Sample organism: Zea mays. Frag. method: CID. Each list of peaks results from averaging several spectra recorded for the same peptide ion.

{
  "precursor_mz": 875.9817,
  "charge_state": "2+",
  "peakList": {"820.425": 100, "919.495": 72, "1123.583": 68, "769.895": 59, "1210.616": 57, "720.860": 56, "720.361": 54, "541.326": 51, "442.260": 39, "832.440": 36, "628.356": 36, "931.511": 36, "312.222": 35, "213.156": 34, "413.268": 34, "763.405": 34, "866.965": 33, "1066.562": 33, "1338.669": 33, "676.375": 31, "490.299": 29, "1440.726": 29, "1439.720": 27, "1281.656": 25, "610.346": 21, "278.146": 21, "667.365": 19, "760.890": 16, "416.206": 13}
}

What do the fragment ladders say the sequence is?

Precursor neutral mass is 1749.949 Da (m/z 875.9817, charge state 2+).

Reading from the C-terminal end, the y series starts at water plus a proton (19.018):
y2 278.146: +259.128 = a gap (could be C + R, or K + M, in either order)
y4 490.299: +212.153 = a gap (could be L/I + V, in either order)
y5 676.375: +186.076 = W
y6 763.405: +87.030 = S
y7 820.425: +57.020 = G
y8 919.495: +99.070 = V
y9 1066.562: +147.067 = F
y10 1123.583: +57.021 = G
y11 1210.616: +87.033 = S
y12 1281.656: +71.040 = A
y13 1338.669: +57.013 = G
y14 1439.720: +101.051 = T
Interval from the last y ion to the full peptide (MH+): 311.24 = an unresolved gap

Series: b; read from: N-terminus; start: a proton (1.007):
b2 213.156: +212.149 = a gap (could be L/I + V, in either order)
b3 312.222: +99.066 = V
b4 413.268: +101.046 = T
b? 541.326: +128.058 = a gap (could be Q, or A + G, in either order)
b? 628.356: +87.030 = S
b? 832.440: +204.084 = a gap (could be F + G, in either order)
b? 931.511: +99.071 = V

Partial sequence: (212.149 Da)VTGASGFVGSW(212.153 Da)(259.128 Da).

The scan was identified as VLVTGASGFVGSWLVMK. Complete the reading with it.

212.149: VL, 212.152 by calculation
212.153: LV, 212.152 by calculation
259.128: MK, 259.135 by calculation
The peptide's calculated mass is 1749.949 Da.

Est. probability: 99%
Interpreted peaks: b2 = 213.156, y2 = 278.146, b3 = 312.222, b4 = 413.268, y4 = 490.299, b6 = 541.326, b7-H2O = 610.346, b7 = 628.356, b8-H2O = 667.365, y5 = 676.375, y14++ = 720.361, y14++ isotope = 720.860, y15-H2O++ = 760.890, y6 = 763.405, y15++ = 769.895, y7 = 820.425, b9 = 832.440, precursor-H2O++ = 866.965, y8 = 919.495, b10 = 931.511, y9 = 1066.562, y10 = 1123.583, y11 = 1210.616, y12 = 1281.656, y13 = 1338.669, y14 = 1439.720, y14 isotope = 1440.726